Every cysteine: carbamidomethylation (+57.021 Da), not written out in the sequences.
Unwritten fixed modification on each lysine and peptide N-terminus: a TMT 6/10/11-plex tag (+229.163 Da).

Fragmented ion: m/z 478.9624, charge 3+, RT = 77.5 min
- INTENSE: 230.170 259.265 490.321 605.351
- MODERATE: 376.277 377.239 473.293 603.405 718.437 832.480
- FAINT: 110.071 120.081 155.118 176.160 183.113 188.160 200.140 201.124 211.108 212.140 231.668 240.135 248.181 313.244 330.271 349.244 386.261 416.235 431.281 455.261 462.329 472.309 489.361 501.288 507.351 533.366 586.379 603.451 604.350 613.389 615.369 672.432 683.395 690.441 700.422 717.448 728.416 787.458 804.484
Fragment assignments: 376.277: y1, 603.405: y3, 717.448: y4, 377.239: b1, 490.321: b2, 605.351: b3, 718.437: b4, 832.480: b5, 586.379: y3-NH3, 472.309: b2-H2O, 700.422: b4-H2O, 349.244: a1, 462.329: a2, 690.441: a4, 804.484: a5, 473.293: parent-NH3^3+, 455.261: internal INLN, 120.081: imm. F, 230.170: cleaved tag
Peptide call: FIDINLNK (99%)
Modifications: only the fixed ones
Explained intensity: 76%
Bonds covered: 6 of 7
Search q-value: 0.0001
Protein: CTP synthase (pyrG, P13242)
Protein positions: 78-85
Residues whose order the peaks leave open: L6-N7

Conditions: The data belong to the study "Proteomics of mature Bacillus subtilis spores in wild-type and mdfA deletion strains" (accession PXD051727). Sample organism: Bacillus subtilis PY79. Conditions of this sample: strain: PY79; material: mature spores; extract: high pH reversed-phase peptide fraction; fraction: 6. Proteolytic enzyme: trypsin. Instrument of acquisition: Orbitrap Fusion.